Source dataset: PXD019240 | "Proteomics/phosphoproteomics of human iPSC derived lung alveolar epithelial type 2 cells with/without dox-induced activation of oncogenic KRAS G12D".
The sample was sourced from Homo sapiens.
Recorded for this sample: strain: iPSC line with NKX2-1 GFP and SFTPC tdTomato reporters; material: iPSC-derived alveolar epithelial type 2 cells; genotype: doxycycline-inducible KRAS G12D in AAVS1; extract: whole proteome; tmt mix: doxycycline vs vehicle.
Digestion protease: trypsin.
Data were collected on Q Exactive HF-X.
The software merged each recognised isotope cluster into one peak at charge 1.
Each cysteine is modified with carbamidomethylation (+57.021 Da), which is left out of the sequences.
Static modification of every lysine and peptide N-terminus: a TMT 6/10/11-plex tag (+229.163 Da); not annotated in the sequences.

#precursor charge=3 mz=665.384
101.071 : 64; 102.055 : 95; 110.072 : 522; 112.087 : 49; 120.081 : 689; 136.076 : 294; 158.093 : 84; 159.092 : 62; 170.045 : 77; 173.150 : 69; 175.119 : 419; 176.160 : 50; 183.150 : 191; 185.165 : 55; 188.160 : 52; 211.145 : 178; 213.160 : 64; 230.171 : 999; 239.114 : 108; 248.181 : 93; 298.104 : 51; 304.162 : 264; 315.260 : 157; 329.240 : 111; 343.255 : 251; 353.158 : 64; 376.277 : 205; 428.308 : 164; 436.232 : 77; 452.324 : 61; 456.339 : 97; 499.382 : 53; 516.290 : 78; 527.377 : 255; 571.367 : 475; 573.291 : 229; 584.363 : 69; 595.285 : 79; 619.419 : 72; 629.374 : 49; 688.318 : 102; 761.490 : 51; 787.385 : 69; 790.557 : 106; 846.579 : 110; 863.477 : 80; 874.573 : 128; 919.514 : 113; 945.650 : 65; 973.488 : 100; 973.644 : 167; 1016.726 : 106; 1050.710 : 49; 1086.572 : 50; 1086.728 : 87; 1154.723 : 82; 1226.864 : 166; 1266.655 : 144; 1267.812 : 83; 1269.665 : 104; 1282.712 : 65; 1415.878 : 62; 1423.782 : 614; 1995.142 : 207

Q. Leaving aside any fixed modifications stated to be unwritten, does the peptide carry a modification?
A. None to report.

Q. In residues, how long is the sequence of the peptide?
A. It contains 12 residues.

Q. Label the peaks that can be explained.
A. 102.055 [immonium E], 112.087 [immonium R-NH3], 120.081 [immonium F], 158.093 [y(1)-NH3], 175.119 [y(1)], 230.171 [tag ion], 304.162 [y(2)], 315.260 [a(1)], 343.255 [b(1)], 456.339 [b(2)], 571.367 [b(3)], 584.363 [internal PEK], 1154.723 [b(6)], 1267.812 [b(7)], 1423.782 [y(9)]

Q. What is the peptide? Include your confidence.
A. ILDPEKLFFEER
Confidence: 99%

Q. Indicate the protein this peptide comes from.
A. N-acetylglucosamine-6-phosphate deacetylase (AMDHD2, Q9Y303), residues 38 to 49.

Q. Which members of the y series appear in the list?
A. y1, y2 and y9.

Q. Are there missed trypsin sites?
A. Cleavage was missed after K6, for a total of 1.